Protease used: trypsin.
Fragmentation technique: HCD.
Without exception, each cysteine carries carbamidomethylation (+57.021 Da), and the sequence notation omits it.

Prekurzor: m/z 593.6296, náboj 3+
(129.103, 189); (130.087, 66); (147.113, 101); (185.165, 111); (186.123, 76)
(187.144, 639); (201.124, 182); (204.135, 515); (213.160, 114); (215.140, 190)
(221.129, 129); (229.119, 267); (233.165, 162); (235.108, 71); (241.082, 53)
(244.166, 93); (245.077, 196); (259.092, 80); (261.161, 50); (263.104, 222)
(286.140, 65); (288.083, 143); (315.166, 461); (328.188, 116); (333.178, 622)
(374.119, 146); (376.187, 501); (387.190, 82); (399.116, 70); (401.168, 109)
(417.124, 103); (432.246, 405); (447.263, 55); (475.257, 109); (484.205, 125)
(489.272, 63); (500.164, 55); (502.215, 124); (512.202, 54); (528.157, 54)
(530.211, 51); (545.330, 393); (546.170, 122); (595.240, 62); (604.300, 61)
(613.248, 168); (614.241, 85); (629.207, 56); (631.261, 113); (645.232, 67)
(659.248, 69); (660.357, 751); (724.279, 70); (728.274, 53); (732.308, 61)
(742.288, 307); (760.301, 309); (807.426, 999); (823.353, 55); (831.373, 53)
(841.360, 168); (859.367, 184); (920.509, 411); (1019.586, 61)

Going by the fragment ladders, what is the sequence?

The precursor sits at m/z 593.6296 with charge 3+, so the neutral mass is 1777.867 Da.

y fragments, read from the C-terminus, starting with one water and one proton (19.018):
y1 147.113: +128.095 = K
y2 204.135: +57.022 = G
y3 333.178: +129.043 = E
y4 432.246: +99.068 = V
y5 545.330: +113.084 = L/I
y6 660.357: +115.027 = D
y7 807.426: +147.069 = F
y8 920.509: +113.083 = L/I
y9 1019.586: +99.077 = V
What is left from the last y ion to MH+: 759.29 = a gap that this step does not resolve

Reading the b ions from the N-terminus, with a proton (1.007) as the start:
b2 215.140: +214.133 = a gap (could be L/I + T, in either order)
b4 387.190: +172.050 = a gap (could be D + G, in either order)
b5 502.215: +115.025 = D
b6 631.261: +129.046 = E
b7 760.301: +129.040 = E
b8 859.367: +99.066 = V

Putting the steps together: [214.133][172.050]DEEVLFDLVEGK. This is not a full sequence. L = Leu or Ile.

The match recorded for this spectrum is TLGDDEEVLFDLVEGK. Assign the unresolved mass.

- TL: calculated 214.132, observed 214.133
- GD: calculated 172.048, observed 172.050
Total: 1777.862 Da calculated, 1777.867 Da from the precursor.

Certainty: 99%
Explained peaks: y_1-H2O 129.103, y_1-NH3 130.087, y_1 147.113, int(VL-CO) 185.165, y_2-H2O 186.123, a_2 187.144, int(EV-CO) 201.124, y_2 204.135, int(VL) 213.160, b_2 215.140, int(EV) 229.119, int(LF-CO) 233.165, int(FD-CO) 235.108, int(EE-H2O) 241.082, a_3 244.166, int(DE) 245.077, int(EE) 259.092, int(LF) 261.161, int(FD) 263.104, int(LGD) 286.140, int(GDD) 288.083, y_3-H2O 315.166, int(DLV) 328.188, y_3 333.178, int(DEE) 374.119, int(LFD) 376.187, b_4 387.190, int(LGDD) 401.168, int(GDDE) 417.124, y_4 432.246, int(VLFD) 475.257, b_5-H2O 484.205, int(EVLF) 489.272, b_5 502.215, y_5 545.330, b_6-H2O 613.248, b_6 631.261, y_6 660.357, a_7 732.308, b_7-H2O 742.288, b_7 760.301, y_7 807.426, a_8 831.373, b_8-H2O 841.360, b_8 859.367, y_8 920.509, y_9 1019.586